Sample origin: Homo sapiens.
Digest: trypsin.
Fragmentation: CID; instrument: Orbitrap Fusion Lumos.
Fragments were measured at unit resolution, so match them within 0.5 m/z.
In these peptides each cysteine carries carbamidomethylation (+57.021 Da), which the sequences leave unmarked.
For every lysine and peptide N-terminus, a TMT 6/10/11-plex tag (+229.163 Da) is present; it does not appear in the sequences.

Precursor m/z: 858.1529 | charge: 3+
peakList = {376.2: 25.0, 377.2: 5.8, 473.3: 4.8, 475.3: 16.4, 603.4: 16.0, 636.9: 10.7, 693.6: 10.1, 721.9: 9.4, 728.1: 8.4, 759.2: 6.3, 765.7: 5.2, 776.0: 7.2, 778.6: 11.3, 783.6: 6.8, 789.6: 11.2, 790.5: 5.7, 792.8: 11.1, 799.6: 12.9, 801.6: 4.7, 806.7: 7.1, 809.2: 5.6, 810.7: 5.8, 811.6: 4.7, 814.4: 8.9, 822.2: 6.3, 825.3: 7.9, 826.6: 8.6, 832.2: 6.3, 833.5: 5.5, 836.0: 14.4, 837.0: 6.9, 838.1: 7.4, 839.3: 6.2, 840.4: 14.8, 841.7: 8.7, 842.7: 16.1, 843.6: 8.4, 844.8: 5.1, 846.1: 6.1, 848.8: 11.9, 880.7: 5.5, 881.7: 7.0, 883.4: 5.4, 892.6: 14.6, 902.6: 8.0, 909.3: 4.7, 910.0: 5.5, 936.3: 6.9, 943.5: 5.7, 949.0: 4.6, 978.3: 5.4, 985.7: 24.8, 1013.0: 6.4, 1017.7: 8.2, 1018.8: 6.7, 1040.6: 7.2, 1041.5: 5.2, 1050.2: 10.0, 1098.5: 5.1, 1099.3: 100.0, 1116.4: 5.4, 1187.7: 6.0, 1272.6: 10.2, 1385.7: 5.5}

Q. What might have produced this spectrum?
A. IYAYDNFGVLGLDLWQVK
Estimated confidence: confident, 99%

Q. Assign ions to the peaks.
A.
y1+ +K 376.2
y2+ +V 475.3
y3+ +Q 603.4
y4+ +W 789.6
y5+ +L 902.6
y6+ +D 1017.7
y8+ +GL 1187.7
b7+ 1116.4
b9+ +GV 1272.6
b9++ 636.9
b10+ +L 1385.7
b10++ 693.6
b11++ +G 721.9
b12++ +L 778.6
b13++ +D 836.0
b14++ +L 892.6
b15++ +W 985.7
b17++ +QV 1099.3
b7-H2O+ 1098.5
b16-H2O++ 1040.6
y1+ isotope 377.2
y4+ isotope 790.5
y6+ isotope 1018.8